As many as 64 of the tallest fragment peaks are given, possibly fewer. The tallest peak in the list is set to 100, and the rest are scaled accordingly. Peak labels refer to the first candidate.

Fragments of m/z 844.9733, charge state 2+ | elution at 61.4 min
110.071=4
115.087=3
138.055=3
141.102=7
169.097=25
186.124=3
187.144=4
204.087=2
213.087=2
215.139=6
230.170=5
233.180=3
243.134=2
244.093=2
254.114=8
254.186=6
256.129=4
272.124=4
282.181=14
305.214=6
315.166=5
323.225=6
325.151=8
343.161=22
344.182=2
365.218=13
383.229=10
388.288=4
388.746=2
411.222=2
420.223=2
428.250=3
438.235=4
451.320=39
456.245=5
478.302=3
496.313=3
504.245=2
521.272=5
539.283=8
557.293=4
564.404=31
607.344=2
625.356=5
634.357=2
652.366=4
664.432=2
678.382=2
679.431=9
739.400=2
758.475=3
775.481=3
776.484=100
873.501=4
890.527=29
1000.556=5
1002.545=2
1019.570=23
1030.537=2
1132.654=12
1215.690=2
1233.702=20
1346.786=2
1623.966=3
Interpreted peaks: y1 = 451.320, y2 = 564.404, y3 = 679.431, y4 = 776.484, y5 = 890.527, y6 = 1019.570, y7 = 1132.654, y8 = 1233.702, y9 = 1346.786, b3 = 272.124, b4 = 343.161, b5 = 456.245, b6 = 557.293, y4-H2O = 758.475, y5-NH3 = 873.501, y6-NH3 = 1002.545, y8-H2O = 1215.690, b3-H2O = 254.114, b4-H2O = 325.151, b5-H2O = 438.235, b6-H2O = 539.283, b7-H2O = 652.366, a4 = 315.166, a5 = 428.250, int. PA-CO = 141.102, int. PA = 169.097, int. IT-CO = 187.144, int. PD = 213.087, int. IT = 215.139, int. LE = 243.134, int. EN = 244.093, int. SPA = 256.129, int. PAI = 282.181, int. TLE = 344.182, int. PAIT = 383.229, int. PAITL = 496.313, int. PAITLE = 625.356, cleaved tag = 305.214
Match: SSPAITLENPDIK(tmtpro)
Assignment confidence: 99%
Mods: a TMTpro tag on K13
Formula: C68[13C]7H126N16[15N]2O25
Precursor mass error: +0.2 ppm
Explained intensity: 82%
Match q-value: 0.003
From protein: NADH-cytochrome b5 reductase 3 (Cyb5r3, P20070)
Protein's organism: Rattus norvegicus

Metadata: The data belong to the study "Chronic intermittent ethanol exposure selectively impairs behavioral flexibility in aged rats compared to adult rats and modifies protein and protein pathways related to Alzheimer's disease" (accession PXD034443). The specimen is from Rattus norvegicus. The peptides result from digestion with trypsin. Acquired on Q Exactive HF.